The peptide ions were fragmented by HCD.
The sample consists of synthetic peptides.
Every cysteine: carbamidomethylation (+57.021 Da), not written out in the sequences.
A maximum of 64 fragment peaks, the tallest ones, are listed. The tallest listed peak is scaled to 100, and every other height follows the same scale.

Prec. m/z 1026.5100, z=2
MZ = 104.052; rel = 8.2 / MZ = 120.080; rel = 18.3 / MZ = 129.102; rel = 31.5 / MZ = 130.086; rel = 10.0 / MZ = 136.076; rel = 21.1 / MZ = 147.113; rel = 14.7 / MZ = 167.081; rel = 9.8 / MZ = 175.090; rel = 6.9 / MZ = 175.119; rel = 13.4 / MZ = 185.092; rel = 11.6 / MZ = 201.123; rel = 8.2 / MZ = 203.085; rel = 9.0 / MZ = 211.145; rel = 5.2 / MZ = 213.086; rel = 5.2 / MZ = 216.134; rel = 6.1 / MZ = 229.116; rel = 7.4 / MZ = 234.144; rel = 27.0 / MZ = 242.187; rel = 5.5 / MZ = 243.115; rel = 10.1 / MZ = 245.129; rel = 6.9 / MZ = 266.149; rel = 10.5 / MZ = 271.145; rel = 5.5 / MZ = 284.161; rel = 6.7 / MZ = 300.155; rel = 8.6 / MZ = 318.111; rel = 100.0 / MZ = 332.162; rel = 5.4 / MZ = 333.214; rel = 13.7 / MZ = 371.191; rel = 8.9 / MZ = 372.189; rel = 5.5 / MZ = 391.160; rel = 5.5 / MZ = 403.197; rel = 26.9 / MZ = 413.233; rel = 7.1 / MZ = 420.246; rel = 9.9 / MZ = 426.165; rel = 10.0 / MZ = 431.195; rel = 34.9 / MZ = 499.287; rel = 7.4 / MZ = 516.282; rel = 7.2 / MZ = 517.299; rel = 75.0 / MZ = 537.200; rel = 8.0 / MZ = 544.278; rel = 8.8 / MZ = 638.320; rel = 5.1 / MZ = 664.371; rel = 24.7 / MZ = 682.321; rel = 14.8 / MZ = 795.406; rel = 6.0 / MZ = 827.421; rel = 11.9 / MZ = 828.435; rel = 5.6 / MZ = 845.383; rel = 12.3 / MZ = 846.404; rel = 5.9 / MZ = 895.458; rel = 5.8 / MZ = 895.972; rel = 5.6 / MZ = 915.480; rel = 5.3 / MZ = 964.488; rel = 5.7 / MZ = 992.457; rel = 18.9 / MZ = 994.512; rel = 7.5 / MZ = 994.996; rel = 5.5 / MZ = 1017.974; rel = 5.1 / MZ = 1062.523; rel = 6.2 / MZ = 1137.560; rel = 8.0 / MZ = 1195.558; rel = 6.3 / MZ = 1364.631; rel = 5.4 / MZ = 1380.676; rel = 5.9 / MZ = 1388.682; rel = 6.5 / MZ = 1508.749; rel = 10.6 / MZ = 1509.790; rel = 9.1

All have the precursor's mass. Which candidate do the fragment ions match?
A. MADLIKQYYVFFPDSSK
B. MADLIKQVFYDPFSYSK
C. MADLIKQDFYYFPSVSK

Pick C, MADLIKQDFYYFPSVSK.

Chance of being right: 0.99
Peak assignments: [(104.052, "immonium M"), (120.080, "immonium F"), (129.102, "y1-H2O"), (130.086, "y1-NH3"), (136.076, "immonium Y"), (147.113, "y1"), (167.081, "int(PS-H2O)"), (175.090, "a2"), (185.092, "int(PS)"), (201.123, "int(DL-CO)"), (203.085, "b2"), (216.134, "y2-H2O"), (229.116, "int(DL)"), (234.144, "y2"), (242.187, "int(IK)"), (245.129, "int(FP)"), (266.149, "int(PSV-H2O)"), (284.161, "int(PSV)"), (300.155, "int(ADL)"), (318.111, "b3"), (332.162, "int(FPS)"), (333.214, "y3"), (371.191, "int(PSVS)"), (372.189, "int(KQD)"), (391.160, "int(QDF)"), (420.246, "y4"), (426.165, "int(DFY)"), (431.195, "b4"), (499.287, "y5-H2O"), (516.282, "a5"), (517.299, "y5"), (544.278, "b5"), (664.371, "y6"), (682.321, "y11-NH3++"), (827.421, "y7"), (1062.523, "b9"), (1137.560, "y9"), (1508.749, "y12")]